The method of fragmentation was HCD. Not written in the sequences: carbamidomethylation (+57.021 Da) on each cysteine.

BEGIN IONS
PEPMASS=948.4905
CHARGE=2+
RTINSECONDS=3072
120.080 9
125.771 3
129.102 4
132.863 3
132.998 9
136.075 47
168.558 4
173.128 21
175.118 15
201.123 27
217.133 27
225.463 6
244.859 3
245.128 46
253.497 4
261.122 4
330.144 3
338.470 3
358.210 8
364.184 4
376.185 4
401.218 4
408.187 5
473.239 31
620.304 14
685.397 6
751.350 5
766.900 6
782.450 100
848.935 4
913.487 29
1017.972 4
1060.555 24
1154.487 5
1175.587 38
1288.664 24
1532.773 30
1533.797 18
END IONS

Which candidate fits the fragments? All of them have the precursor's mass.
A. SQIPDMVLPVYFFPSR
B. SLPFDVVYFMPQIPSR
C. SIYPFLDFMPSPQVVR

C, peptide SIYPFLDFMPSPQVVR. Matching the b and y ions to the spectrum gives 1 for A, 2 for B and 11 for C.

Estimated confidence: 0.99
Peak labels: 120.08: imm F | 136.08: imm Y | 173.13: a2 | 175.12: y1 | 201.12: b2 | 217.13: int(PF-CO) | 245.13: int(PF) | 261.12: int(YP) | 358.21: int(PFL) | 364.18: b3 | 376.19: int(FLD) | 408.19: int(YPF) | 473.24: int(PFLD) | 620.30: int(PFLDF) | 685.40: y6 | 751.35: int(PFLDFM) | 766.90: y13++ | 782.45: y7 | 913.49: y8 | 1060.56: y9 | 1175.59: y10 | 1288.66: y11 | 1532.77: y13